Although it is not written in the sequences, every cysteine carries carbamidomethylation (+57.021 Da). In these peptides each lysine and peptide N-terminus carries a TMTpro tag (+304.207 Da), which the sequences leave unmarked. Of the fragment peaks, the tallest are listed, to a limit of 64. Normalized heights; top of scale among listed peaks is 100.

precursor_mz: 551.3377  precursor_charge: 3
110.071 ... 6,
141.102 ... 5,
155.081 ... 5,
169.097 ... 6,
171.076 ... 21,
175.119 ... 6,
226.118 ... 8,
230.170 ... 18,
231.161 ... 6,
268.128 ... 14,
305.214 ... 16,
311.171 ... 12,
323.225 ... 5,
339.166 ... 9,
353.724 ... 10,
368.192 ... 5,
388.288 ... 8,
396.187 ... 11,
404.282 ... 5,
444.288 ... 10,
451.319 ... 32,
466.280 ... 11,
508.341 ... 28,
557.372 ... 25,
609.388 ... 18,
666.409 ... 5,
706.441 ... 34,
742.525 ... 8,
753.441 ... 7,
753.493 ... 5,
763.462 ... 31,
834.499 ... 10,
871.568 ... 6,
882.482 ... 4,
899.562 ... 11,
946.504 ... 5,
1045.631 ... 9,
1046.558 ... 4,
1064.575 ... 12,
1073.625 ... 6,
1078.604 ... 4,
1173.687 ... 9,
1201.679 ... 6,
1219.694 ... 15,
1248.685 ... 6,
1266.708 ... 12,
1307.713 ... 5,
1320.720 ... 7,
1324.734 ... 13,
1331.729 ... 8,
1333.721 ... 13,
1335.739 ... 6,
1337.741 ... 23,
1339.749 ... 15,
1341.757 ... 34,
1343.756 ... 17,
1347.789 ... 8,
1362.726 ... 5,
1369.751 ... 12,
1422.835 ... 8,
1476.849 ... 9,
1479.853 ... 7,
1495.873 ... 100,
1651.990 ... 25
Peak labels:
451.319 y1
666.409 y3
753.441 y4
882.482 y5
1078.604 y7
231.161 b1^2+
899.562 b5
1073.625 b7
1201.679 b8
1173.687 y8-H2O
557.372 b2-NH3
753.493 b4-NH3
871.568 a5
1045.631 a7
1651.990 p
305.214 intact tag
Putative IDs:
1) RLPVESSQK - probable
Modified residues: only the fixed ones
Theoretical neutral mass: 1650.9914 Da
Mass error: -0.1 ppm
Explained intensity: 21%
Cleavages seen: 7 of 8
Protein's organism: Mus musculus
Precursor neutral mass: 1650.991 Da

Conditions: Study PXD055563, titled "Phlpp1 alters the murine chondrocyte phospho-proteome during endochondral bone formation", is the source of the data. Source species: Mus musculus. Sample details: material: chondrocytes; extract: total protein (unenriched); fraction: 10. Protease used: trypsin. Instrument = Orbitrap Fusion Lumos.